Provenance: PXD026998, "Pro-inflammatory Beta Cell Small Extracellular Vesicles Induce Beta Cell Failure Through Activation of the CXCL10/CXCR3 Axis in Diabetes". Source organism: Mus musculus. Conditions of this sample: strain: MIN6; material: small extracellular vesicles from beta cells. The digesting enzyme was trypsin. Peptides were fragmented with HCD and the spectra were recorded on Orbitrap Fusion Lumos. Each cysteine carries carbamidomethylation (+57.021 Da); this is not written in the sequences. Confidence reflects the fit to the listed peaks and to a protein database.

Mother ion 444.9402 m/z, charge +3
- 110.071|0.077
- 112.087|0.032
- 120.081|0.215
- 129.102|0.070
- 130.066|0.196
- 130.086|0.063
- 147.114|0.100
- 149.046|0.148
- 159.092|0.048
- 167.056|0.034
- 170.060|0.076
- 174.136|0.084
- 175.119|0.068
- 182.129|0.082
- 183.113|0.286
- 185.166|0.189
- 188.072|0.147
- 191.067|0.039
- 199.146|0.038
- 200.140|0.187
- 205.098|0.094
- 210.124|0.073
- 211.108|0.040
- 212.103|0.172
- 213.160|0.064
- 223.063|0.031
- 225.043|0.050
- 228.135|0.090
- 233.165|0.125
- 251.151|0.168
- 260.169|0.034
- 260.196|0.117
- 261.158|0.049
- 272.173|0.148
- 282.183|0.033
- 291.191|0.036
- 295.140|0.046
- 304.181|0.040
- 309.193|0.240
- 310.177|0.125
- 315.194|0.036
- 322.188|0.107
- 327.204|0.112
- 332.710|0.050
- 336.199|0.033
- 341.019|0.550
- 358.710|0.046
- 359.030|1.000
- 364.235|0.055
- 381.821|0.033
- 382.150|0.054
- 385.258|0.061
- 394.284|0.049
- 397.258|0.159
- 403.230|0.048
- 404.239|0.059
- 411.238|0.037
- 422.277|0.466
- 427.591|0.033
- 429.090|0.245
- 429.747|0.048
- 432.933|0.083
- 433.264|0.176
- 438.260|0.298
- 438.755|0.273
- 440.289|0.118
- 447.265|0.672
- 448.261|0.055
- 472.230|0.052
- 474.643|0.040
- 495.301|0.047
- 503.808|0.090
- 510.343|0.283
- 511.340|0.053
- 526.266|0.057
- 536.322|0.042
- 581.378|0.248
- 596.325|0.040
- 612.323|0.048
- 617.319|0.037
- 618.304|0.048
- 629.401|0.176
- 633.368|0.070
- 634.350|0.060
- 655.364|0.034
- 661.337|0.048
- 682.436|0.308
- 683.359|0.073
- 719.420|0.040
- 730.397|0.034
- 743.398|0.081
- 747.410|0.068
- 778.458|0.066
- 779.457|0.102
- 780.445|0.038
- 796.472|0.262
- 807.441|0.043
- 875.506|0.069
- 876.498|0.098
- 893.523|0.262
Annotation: 147.114 (y(1)); 260.196 (y(2)); 397.258 (y(3)); 510.343 (y(4)); 581.378 (y(5)); 291.191 (y(5)²⁺); 796.472 (y(7)); 893.523 (y(8)); 447.265 (y(8)²⁺); 503.808 (y(9)²⁺); 228.135 (b(2)); 327.204 (b(3)); 440.289 (b(4)); 129.102 (y(1)-H2O); 130.086 (y(1)-NH3); 332.710 (y(6)-H2O²⁺); 778.458 (y(7)-H2O); 875.506 (y(8)-H2O); 876.498 (y(8)-NH3); 438.260 (y(8)-H2O²⁺); 438.755 (y(8)-NH3²⁺); 210.124 (b(2)-H2O); 211.108 (b(2)-NH3); 309.193 (b(3)-H2O); 310.177 (b(3)-NH3); 422.277 (b(4)-H2O); 633.368 (b(6)-H2O); 200.140 (a(2)); 185.166 (internal VL-CO); 199.146 (internal VV); 212.103 (internal PN); 213.160 (internal VL); 251.151 (internal LH); 322.188 (internal ALH); 364.235 (internal LHL); 110.071 (H immonium)
Hits:
  QVVLPNTALHLK (confidence 0.99)
Source protein: Major vault protein (Mvp, Q9EQK5) | Taxon: Mus musculus | Observed mass: 1331.799 Da | Specificity: one end was not made by the enzyme